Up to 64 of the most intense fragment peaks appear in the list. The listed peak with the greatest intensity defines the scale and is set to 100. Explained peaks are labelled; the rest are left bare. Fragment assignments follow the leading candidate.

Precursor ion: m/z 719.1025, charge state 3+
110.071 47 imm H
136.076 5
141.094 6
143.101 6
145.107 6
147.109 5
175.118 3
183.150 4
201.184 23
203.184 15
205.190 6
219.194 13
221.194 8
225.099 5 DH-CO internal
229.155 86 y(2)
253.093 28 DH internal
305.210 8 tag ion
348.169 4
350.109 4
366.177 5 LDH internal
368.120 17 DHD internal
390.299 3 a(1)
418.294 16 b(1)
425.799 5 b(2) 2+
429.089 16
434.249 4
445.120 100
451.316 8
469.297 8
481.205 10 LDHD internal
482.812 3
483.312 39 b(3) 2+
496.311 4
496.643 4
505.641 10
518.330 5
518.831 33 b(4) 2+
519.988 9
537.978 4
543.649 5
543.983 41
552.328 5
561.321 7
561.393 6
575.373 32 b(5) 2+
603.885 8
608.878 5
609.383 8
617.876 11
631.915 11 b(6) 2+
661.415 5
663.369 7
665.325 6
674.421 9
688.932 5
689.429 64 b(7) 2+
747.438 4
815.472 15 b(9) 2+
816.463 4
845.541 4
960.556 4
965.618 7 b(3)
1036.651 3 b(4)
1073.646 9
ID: [iTRAQ8plex]-LK[iTRAQ8plex]DALLDHDLALPL [0.99]
Calculated monoisotopic mass: 2154.2874 Da
Mass error: -0.8 ppm
Intensity explained: 50%
Backbone bonds with an ion: 9 of 13
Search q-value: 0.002
Measured neutral mass: 2154.286 Da
Cleavage: one end was not made by the enzyme

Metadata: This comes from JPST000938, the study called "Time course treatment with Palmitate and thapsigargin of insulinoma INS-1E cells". The sample was obtained from Rattus rattus. The sample: material: INS-1E insulinoma cells; strain: INS-1E. The protein sample was treated with trypsin for digestion. Measured on LTQ Orbitrap Velos (HCD).